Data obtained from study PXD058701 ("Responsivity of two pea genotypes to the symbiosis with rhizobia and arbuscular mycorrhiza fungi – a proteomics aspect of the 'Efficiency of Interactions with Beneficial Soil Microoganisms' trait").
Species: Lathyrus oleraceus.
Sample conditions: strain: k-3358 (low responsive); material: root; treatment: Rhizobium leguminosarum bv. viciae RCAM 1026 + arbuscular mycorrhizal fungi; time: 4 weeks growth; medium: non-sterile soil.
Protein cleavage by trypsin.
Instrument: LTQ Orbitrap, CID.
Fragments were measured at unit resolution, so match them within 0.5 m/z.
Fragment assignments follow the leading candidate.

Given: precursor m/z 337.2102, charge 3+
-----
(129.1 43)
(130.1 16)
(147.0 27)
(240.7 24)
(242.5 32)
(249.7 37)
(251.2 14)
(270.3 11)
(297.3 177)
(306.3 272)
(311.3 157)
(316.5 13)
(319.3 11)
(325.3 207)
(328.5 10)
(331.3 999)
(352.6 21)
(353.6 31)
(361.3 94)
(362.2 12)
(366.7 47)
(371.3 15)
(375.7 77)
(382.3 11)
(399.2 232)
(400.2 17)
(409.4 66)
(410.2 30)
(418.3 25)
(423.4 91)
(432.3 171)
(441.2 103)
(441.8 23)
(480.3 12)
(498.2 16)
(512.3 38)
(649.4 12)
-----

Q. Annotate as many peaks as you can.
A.
147.0: y1
361.3: y3
249.7: y4++
306.3: y5++
399.2: b3
512.3: b4
649.4: b5
325.3: b5++
375.7: b6++
432.3: b7++
129.1: y1-H2O
240.7: y4-H2O++
297.3: y5-H2O++
366.7: b6-H2O++
423.4: b7-H2O++
331.3: precursor-H2O+++
362.2: y3 M+1
400.2: b3 M+1

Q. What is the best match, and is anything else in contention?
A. LRELHTLK
ID confidence: 99%
Close rivals: -